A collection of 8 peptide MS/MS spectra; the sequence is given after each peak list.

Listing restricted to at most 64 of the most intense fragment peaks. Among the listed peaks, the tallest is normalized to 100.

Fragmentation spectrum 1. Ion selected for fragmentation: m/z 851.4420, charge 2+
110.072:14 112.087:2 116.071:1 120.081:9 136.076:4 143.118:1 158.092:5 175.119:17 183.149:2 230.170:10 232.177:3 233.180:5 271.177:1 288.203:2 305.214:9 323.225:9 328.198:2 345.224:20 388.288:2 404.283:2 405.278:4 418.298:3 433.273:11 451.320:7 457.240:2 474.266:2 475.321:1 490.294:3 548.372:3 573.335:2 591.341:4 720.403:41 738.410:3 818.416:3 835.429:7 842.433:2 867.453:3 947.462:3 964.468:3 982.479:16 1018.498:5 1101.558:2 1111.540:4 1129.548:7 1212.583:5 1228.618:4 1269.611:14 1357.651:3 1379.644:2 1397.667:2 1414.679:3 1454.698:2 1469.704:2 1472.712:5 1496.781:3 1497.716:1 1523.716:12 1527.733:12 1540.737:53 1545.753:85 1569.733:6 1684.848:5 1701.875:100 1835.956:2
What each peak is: {"175.119": "y1", "288.203": "y2", "345.224": "y3", "474.266": "y4", "573.335": "y5", "720.403": "y6", "835.429": "y7", "964.468": "y8", "1111.540": "y9", "1212.583": "y10", "1269.611": "y11", "433.273": "b1", "490.294": "b2", "591.341": "b3", "738.410": "b4", "867.453": "b5", "982.479": "b6", "1129.548": "b7", "1228.618": "b8", "1357.651": "b9", "1414.679": "b10", "158.092": "y1-NH3", "271.177": "y2-NH3", "328.198": "y3-NH3", "457.240": "y4-NH3", "405.278": "a1", "1101.558": "a7", "842.433": "p-H2O^2+", "1701.875": "p", "112.087": "imm R-NH3", "120.081": "imm F", "305.214": "intact tag"}
First choice: (tmtpro)-QGTFEDFVEGLR [99%]
Share of listed intensity explained: 54% | Cleavages seen: 11 of 11 | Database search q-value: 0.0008 | Protein: Calglandulin (MYL4, A0A9F2NPL7) | Observed mass: 1700.869 Da

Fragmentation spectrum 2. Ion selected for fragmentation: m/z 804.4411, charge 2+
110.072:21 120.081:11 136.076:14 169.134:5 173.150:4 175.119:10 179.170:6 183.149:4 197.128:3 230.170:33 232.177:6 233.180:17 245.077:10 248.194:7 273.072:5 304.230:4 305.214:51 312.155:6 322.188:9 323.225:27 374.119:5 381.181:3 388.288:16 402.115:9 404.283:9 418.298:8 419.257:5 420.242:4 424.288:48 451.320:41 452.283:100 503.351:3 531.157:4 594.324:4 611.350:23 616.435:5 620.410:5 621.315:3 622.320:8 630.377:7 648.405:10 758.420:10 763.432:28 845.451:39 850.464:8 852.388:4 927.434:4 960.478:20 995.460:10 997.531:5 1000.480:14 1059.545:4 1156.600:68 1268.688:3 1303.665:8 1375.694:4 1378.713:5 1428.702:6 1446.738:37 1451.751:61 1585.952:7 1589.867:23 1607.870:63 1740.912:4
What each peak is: {"451.320": "y1", "611.350": "y2", "758.420": "y3", "845.451": "y4", "960.478": "y5", "1059.545": "y6", "1156.600": "y7", "452.283": "b1", "648.405": "b3", "763.432": "b4", "850.464": "b5", "997.531": "b6", "594.324": "y2-NH3", "424.288": "a1", "620.410": "a3", "1607.870": "p", "169.134": "internal PV-CO", "197.128": "internal PV", "312.155": "internal PVN(deam)", "120.081": "imm F", "305.214": "intact tag"}
First choice: (tmtpro)-FPVN(deam)SFC(cam)K(tmtpro) [99%]
Share of listed intensity explained: 55% | Cleavages seen: 7 of 7 | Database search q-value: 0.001 | Protein: Lumican (LUM, A0A9F2WFY0) | Observed mass: 1606.868 Da

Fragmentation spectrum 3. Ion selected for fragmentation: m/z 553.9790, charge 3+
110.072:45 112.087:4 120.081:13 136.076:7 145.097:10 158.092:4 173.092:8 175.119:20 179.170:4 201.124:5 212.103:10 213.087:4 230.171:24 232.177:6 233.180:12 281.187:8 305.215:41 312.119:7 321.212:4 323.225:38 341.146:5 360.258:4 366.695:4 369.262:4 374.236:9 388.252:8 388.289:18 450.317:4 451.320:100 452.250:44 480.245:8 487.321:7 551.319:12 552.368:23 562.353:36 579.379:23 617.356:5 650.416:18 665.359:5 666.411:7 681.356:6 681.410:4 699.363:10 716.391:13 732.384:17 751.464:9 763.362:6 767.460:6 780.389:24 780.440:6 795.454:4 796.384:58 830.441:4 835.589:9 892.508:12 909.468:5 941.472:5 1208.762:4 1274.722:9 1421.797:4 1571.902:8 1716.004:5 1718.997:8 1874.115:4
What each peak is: {"451.320": "y1", "579.379": "y2", "650.416": "y3", "751.464": "y4", "681.356": "b3", "796.384": "b4", "909.468": "b5", "562.353": "y2-NH3", "305.215": "intact tag"}
First choice: (tmtpro)-M(diox)VNDLTAQK(tmtpro) [90%]
Share of listed intensity explained: 35% | Cleavages seen: 6 of 8 | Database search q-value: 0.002 | Protein: Myosin heavy chain, cardiac muscle isoform isoform X3 (LOC103050634, A0A9F2QWV4) | Observed mass: 1658.915 Da

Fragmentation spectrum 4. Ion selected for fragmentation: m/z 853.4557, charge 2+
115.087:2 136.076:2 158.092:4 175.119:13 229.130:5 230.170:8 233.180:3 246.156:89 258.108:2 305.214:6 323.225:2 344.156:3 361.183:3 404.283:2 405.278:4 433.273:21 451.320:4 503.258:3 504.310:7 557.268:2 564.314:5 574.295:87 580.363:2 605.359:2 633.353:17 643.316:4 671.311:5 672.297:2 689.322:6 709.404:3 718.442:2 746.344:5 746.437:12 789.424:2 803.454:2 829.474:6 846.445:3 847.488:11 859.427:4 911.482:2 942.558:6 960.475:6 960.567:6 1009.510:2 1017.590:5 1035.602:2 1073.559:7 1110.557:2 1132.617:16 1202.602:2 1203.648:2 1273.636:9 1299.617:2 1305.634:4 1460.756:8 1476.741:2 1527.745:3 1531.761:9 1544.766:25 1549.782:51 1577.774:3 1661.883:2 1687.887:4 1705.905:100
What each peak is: {"175.119": "y1", "246.156": "y2", "361.183": "y3", "503.258": "y5", "574.295": "y6", "689.322": "y7", "746.344": "y8", "859.427": "y9", "960.475": "y10", "1073.559": "y11", "1202.602": "y12", "1273.636": "y13", "433.273": "b1", "504.310": "b2", "633.353": "b3", "746.437": "b4", "847.488": "b5", "960.567": "b6", "1017.590": "b7", "1132.617": "b8", "1203.648": "b9", "1460.756": "b12", "158.092": "y1-NH3", "229.130": "y2-NH3", "344.156": "y3-NH3", "557.268": "y6-NH3", "671.311": "y7-H2O", "672.297": "y7-NH3", "829.474": "b5-H2O", "942.558": "b6-H2O", "405.278": "a1", "605.359": "a3", "718.442": "a4", "1705.905": "p", "258.108": "internal N(deam)AA", "305.214": "intact tag"}
First choice: (tmtpro)-QAELTLGN(deam)AAADAR [99%]
Share of listed intensity explained: 76% | Cleavages seen: 12 of 13 | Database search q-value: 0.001 | Protein: Laminin subunit gamma-1 (LAMC1, A0A9F2N4C2) | Observed mass: 1704.897 Da

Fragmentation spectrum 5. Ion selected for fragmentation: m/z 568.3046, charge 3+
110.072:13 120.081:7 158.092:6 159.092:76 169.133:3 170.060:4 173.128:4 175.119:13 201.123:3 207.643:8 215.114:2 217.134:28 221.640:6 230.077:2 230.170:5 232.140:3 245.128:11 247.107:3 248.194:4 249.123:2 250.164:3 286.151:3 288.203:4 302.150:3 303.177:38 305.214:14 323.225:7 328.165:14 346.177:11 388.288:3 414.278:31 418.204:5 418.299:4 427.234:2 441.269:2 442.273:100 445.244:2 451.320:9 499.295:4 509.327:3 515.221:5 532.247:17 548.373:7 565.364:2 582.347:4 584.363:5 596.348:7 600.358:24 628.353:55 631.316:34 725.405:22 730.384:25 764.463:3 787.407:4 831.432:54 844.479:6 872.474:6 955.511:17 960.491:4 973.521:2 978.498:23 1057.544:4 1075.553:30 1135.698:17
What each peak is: {"175.119": "y1", "232.140": "y2", "303.177": "y3", "418.204": "y4", "532.247": "y5", "631.316": "y6", "730.384": "y7", "831.432": "y8", "978.498": "y9", "1075.553": "y10", "442.273": "b1", "221.640": "b1^2+", "628.353": "b2", "725.405": "b3", "872.474": "b4", "973.521": "b5", "158.092": "y1-NH3", "215.114": "y2-NH3", "286.151": "y3-NH3", "515.221": "y5-NH3", "960.491": "y9-H2O", "1057.544": "y10-H2O", "955.511": "b5-H2O", "414.278": "a1", "600.358": "a2", "844.479": "a4", "173.128": "internal TV-CO", "201.123": "internal TV", "217.134": "internal PF-CO", "230.077": "internal ND", "245.128": "internal PF", "249.123": "internal FT", "328.165": "internal PFT-H2O", "346.177": "internal PFT", "445.244": "internal PFTV", "110.072": "imm H", "120.081": "imm F", "159.092": "imm W", "305.214": "intact tag"}
First choice: (tmtpro)-HWPFTVVNDAGR [99%]
Share of listed intensity explained: 86% | Cleavages seen: 11 of 11 | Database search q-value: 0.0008 | Protein: Heat shock cognate 71 kDa protein (LOC103051671, A0A9F2WDN5) | Observed mass: 1701.892 Da

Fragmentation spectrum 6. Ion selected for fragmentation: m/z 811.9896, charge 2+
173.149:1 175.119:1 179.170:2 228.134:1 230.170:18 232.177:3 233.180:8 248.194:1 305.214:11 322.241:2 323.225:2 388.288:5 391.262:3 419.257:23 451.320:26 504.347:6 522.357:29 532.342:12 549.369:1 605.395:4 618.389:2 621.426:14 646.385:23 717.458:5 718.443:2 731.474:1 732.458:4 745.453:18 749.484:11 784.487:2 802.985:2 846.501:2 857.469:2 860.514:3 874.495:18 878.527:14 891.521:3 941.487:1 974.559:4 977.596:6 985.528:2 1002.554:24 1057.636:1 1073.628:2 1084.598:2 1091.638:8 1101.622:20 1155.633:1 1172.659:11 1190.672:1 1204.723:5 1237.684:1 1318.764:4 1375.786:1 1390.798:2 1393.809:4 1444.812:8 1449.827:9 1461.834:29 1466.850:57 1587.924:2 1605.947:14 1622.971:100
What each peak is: {"451.320": "y1", "522.357": "y2", "621.426": "y3", "749.484": "y4", "878.527": "y5", "977.596": "y6", "1091.638": "y7", "1204.723": "y8", "419.257": "b1", "532.342": "b2", "646.385": "b3", "745.453": "b4", "874.495": "b5", "1002.554": "b6", "1101.622": "b7", "1172.659": "b8", "731.474": "y4-H2O", "732.458": "y4-NH3", "860.514": "y5-H2O", "1073.628": "y7-H2O", "857.469": "b5-NH3", "985.528": "b6-NH3", "1084.598": "b7-NH3", "1155.633": "b8-NH3", "391.262": "a1", "504.347": "a2", "618.389": "a3", "717.458": "a4", "846.501": "a5", "974.559": "a6", "802.985": "p-H2O^2+", "1622.971": "p", "228.134": "internal LN", "305.214": "intact tag"}
First choice: (tmtpro)-NLNVEQVAK(tmtpro) [99%]
Share of listed intensity explained: 69% | Cleavages seen: 8 of 8 | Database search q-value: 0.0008 | Protein: NADH dehydrogenase [ubiquinone] 1 alpha subcomplex subunit 2 (NDUFA2, A0A9F5J3Q8) | Observed mass: 1621.965 Da

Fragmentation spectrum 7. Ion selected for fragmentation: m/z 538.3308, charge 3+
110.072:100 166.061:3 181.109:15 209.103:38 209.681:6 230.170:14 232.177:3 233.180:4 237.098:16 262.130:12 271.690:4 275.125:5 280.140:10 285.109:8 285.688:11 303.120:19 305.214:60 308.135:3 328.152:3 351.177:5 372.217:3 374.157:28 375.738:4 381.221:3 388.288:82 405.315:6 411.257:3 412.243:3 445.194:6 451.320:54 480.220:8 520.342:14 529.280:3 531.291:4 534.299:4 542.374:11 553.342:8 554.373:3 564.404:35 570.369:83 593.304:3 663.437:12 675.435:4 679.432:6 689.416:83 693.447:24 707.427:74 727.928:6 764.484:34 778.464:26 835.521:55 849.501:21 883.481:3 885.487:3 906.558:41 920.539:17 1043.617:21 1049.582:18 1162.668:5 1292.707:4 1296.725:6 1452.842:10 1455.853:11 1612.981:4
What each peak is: {"451.320": "y1", "564.404": "y2", "693.447": "y3", "764.484": "y4", "835.521": "y5", "906.558": "y6", "1043.617": "y7", "570.369": "b2", "285.688": "b2^2+", "707.427": "b3", "778.464": "b4", "849.501": "b5", "920.539": "b6", "1049.582": "b7", "1162.668": "b8", "675.435": "y3-H2O", "553.342": "b2-NH3", "689.416": "b3-H2O", "381.221": "b4-NH3^2+", "405.315": "a1", "542.374": "a2", "679.432": "a3", "1612.981": "p", "181.109": "internal HA-CO", "209.103": "internal HA", "275.125": "internal HH", "280.140": "internal HAA", "351.177": "internal HAAA", "110.072": "imm H", "305.214": "intact tag"}
First choice: K(tmtpro)HHAAAEIK(tmtpro) [95%]
Share of listed intensity explained: 73% | Cleavages seen: 7 of 8 | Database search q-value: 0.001 | Protein: Spectrin beta chain, erythrocytic-like (LOC103067093, A0A9F2WA83) | Observed mass: 1611.971 Da

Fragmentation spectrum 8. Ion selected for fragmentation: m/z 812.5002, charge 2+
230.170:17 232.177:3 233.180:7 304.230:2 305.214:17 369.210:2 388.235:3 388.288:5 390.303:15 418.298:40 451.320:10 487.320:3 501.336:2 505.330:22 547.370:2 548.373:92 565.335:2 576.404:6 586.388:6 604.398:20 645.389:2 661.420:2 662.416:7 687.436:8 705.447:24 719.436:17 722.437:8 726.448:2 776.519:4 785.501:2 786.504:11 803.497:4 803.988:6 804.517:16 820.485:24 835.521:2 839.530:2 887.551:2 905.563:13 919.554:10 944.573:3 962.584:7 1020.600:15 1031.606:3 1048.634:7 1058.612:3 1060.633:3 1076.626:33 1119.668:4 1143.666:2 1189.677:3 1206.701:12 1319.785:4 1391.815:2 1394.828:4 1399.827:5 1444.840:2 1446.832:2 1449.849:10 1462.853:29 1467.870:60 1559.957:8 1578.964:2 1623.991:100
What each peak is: {"451.320": "y1", "548.373": "y2", "662.416": "y3", "719.436": "y4", "820.485": "y5", "919.554": "y6", "1020.600": "y7", "1119.668": "y8", "1206.701": "y9", "418.298": "b1", "505.330": "b2", "604.398": "b3", "705.447": "b4", "804.517": "b5", "905.563": "b6", "962.584": "b7", "1076.626": "b8", "645.389": "y3-NH3", "1189.677": "y9-NH3", "487.320": "b2-H2O", "586.388": "b3-H2O", "687.436": "b4-H2O", "786.504": "b5-H2O", "887.551": "b6-H2O", "944.573": "b7-H2O", "1058.612": "b8-H2O", "390.303": "a1", "576.404": "a3", "776.519": "a5", "1048.634": "a8", "803.497": "p-H2O^2+", "803.988": "p-NH3^2+", "1623.991": "p", "305.214": "intact tag"}
First choice: (tmtpro)-LSVTVTGNPK(tmtpro) [99%]
Share of listed intensity explained: 74% | Cleavages seen: 9 of 9 | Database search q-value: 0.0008 | Protein: Titin (TTN, A0A9F5I8Y1) | Observed mass: 1622.986 Da

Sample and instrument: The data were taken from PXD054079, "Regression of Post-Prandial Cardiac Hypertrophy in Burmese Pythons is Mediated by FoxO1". Species of origin: Python bivittatus. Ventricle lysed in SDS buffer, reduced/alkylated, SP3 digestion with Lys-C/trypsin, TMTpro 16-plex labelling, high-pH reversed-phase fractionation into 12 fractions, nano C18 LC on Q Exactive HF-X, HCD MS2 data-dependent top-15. Protein digestion was performed with trypsin. The instrument used was Q Exactive HF-X. Fragment peaks have been charge-reduced to 1+ wherever their charge could be determined.